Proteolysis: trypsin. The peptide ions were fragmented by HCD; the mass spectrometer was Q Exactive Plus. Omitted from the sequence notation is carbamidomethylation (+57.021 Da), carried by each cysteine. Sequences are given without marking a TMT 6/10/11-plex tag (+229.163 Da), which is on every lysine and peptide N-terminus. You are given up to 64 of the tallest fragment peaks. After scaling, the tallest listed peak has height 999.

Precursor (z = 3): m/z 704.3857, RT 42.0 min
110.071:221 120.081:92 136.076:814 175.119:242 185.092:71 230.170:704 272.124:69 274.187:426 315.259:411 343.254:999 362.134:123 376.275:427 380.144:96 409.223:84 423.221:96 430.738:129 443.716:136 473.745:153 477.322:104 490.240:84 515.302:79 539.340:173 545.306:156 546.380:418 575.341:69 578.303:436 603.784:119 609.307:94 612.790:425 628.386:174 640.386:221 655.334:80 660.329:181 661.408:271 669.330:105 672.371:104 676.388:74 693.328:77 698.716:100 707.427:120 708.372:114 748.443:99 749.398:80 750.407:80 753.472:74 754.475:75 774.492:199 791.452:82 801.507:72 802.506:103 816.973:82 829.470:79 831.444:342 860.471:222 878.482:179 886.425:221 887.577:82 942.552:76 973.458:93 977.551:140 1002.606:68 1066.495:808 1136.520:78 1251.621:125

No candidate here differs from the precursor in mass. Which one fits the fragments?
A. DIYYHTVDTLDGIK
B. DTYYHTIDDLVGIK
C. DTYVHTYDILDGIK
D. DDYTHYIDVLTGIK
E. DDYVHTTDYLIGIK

Answer: C
Matched ions (b and y): 5 for A, 3 for B, 12 for C, 2 for D and 2 for E.

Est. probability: 0.99
Assigned peaks:
136.08  imm(Y)
230.17  intact tag
376.28  y1
612.79  b8^2
546.38  y3
661.41  y4
110.07  imm(H)
774.49  y5
660.33  b9-18^2
473.75  b6^2
362.13  internal TYD-18
603.78  b8-18^2
708.37  b4
669.33  b9^2
698.72  p-17^3
380.14  internal TYD
423.22  b5^2
609.31  b3
887.58  y6
1002.61  y7